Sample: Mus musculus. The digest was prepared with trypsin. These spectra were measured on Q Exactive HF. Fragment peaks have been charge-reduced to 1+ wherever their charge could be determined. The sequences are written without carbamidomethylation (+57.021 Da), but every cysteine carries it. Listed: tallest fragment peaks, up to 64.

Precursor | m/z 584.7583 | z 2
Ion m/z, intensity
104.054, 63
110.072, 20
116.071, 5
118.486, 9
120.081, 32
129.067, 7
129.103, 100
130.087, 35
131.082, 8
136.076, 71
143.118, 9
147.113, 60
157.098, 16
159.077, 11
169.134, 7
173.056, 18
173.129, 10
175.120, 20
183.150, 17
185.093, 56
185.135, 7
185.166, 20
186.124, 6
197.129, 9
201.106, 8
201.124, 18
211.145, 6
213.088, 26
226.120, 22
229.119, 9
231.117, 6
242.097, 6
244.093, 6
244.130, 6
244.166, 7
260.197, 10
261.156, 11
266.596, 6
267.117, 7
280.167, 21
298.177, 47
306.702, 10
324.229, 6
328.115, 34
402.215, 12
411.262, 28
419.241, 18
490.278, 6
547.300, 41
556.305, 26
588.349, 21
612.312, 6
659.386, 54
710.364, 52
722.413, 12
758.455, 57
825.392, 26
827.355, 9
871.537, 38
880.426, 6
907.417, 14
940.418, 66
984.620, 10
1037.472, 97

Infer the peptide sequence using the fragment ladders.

The precursor appears at m/z 584.7583 with charge 2+; its neutral mass is 1167.502 Da.

Take water plus a proton (19.018) as the start and read the y series from the C-terminus:
y? 419.241: +400.223 = residues left unassigned
y? 490.278: +71.037 = A
y? 547.300: +57.022 = G
y? 710.364: +163.064 = Y
y? 825.392: +115.028 = D
y? 940.418: +115.026 = D
y? 1037.472: +97.054 = P
Spacing between the final y ion and MH+: 131.04 = M

These singly charged ions give only part of the sequence: MPDDYGA(400.223 Da).

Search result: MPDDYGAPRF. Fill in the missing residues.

400.223 = PRF (calculated 400.222)
The peptide's calculated mass is 1167.502 Da.

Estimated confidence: confident, 99%
Assignments: 1037.47 y9, 136.08 imm Y, 940.42 y8, 104.05 imm M, 710.36 y6, 547.30 y5, 328.12 int. PDD, 120.08 imm F, 825.39 y7, 226.12 int. GAP, 419.24 y3, 402.22 y3-NH3, 201.11 a2, 490.28 y4